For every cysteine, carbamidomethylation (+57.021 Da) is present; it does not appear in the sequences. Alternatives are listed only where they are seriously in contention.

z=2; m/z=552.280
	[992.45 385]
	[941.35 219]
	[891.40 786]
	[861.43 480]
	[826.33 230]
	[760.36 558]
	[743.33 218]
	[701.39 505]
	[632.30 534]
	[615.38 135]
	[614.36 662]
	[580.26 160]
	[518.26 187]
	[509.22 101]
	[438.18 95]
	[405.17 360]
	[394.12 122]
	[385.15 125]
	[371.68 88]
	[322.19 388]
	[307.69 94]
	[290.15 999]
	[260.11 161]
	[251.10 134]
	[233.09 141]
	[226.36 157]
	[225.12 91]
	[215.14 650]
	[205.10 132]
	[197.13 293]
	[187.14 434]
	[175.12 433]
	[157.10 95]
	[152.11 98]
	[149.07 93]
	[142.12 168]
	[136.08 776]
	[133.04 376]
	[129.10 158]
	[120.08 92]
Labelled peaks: 614.36 y(5), 215.14 a(2), 701.39 y(6), 861.43 y(7), 175.12 y(1), 133.04 imm C(cam), 385.15 b(3)-H2O, 307.69 y(5)++, 225.12 b(2)-H2O
Suggested sequence: ELCSPLQTR
Certainty: 0.99
Modified residues: only the fixed ones
Backbone bonds with an ion: 4 of 8
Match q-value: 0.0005
Species: Homo sapiens
Likely also present: YDDMAACMK, charge 2, m/z 552.71; its peaks: 394.12 b(3), 438.18 y(3), 509.22 y(4), 580.26 y(5), 826.33 y(7), 941.35 y(8)

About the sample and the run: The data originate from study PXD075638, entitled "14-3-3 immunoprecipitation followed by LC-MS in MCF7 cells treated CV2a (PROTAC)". Species sampled: Homo sapiens. Sample details: strain: MCF7; material: cells; extract: pan-14-3-3 immunoprecipitation. Protease used: trypsin. Spectra from Orbitrap Exploris 480, fragmentation method HCD.